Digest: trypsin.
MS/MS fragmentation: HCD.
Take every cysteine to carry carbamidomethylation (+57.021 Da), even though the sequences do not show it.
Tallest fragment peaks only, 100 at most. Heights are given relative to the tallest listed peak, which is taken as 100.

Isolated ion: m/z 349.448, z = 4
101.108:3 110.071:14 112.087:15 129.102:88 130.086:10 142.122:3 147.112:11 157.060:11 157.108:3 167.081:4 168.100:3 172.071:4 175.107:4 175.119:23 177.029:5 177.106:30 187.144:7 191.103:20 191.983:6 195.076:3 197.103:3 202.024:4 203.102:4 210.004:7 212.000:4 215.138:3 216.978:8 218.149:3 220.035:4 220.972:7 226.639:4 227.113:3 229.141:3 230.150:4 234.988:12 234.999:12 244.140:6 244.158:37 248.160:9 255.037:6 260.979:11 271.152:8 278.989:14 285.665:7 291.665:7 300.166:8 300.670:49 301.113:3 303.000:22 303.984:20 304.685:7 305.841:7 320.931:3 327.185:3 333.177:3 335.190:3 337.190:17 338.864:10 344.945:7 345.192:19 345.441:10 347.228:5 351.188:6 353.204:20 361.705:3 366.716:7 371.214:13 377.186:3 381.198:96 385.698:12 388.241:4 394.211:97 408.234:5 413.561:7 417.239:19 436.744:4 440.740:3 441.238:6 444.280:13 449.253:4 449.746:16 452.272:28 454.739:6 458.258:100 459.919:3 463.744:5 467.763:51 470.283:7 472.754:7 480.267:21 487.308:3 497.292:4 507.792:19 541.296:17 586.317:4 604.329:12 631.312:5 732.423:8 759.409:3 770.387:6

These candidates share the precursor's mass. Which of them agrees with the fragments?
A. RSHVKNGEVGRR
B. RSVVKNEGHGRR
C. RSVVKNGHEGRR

Candidate A, RSHVKNGEVGRR.

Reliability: secure
Marked peaks: [(458.258, "y8^2+"), (394.211, "y7^2+"), (381.198, "b3"), (244.158, "y4^2+"), (452.272, "a4"), (175.119, "y1"), (480.267, "b4"), (353.204, "a3"), (191.103, "b3^2+"), (507.792, "y9^2+"), (345.192, "p-17^4+"), (337.190, "y6^2+"), (449.746, "y8-17^2+"), (112.087, "R-17 immonium"), (110.071, "H immonium"), (371.214, "y3-17"), (385.698, "y7-17^2+"), (338.864, "y9^3+"), (130.086, "y3^3+"), (345.441, "p-17^4+ isotope"), (300.166, "y5-17^2+"), (304.685, "b5^2+"), (413.561, "y11^3+"), (305.841, "y8^3+"), (344.945, "p-18^4+"), (470.283, "y4-17"), (454.739, "b8^2+"), (244.140, "b2"), (770.387, "y7-17"), (388.241, "y3"), (449.253, "y8-18^2+"), (172.071, "int(NG)"), (487.308, "y4"), (157.108, "y1-18"), (101.108, "K immonium"), (227.113, "b2-17"), (301.113, "int(NGE)"), (361.705, "b6^2+")]